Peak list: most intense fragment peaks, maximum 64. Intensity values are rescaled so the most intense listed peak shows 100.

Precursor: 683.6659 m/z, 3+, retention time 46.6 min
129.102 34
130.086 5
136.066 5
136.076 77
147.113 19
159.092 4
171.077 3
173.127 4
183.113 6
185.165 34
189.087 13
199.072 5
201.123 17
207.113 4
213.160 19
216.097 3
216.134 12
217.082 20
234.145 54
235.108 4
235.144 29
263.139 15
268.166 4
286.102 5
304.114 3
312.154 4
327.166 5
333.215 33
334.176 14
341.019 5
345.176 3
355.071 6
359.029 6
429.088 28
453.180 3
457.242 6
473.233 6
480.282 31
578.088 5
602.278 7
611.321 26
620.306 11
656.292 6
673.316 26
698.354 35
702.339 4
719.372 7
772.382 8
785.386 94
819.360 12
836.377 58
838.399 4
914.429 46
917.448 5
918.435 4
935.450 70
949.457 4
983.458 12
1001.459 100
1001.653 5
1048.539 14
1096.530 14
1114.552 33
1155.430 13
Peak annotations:
mz,ion
147.113,y1 +K
234.145,y2 +S
333.215,y3 +V
480.282,y4 +F
611.321,y5 +M
698.354,y6 +S
785.386,y7 +S
914.429,y8 +E
1001.459,y9 +S
1114.552,y10 +L
217.082,b2 +TD
345.176,b3 +K
473.233,b4 +Q
602.278,b5 +E
673.316,b6 +A
836.377,b7 +Y
935.450,b8 +V
1048.539,b9 +L
129.102,y1-H2O
130.086,y1-NH3
216.134,y2-H2O
983.458,y9-H2O
1096.530,y10-H2O
199.072,b2-H2O
327.166,b3-H2O
656.292,b6-NH3
819.360,b7-NH3
189.087,a2
173.127,internal-LS-CO
183.113,internal-LS-H2O
185.165,internal-VL-CO
201.123,internal-LS
207.113,internal-AY-CO
213.160,internal-VL
235.108,internal-AY
235.144,internal-YV-CO
263.139,internal-YV
286.102,internal-SES-H2O
304.114,internal-SES
334.176,internal-AYV
453.180,internal-SSMF
457.242,internal-KQEA
136.076,imm(Y)
Candidate sequences: {"TDKQEAYVLSESSMFVSK": "99%"}
Theoretical neutral mass: 2047.9772 Da
Mass error: -0.7 ppm
Backbone bonds with an ion: 16 of 17
Source protein: S-adenosylmethionine decarboxylase proenzyme (AMD1, P17707)
Protein positions: 57-74

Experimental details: The sample derives from Homo sapiens. Cleaved with trypsin. The method of fragmentation was HCD.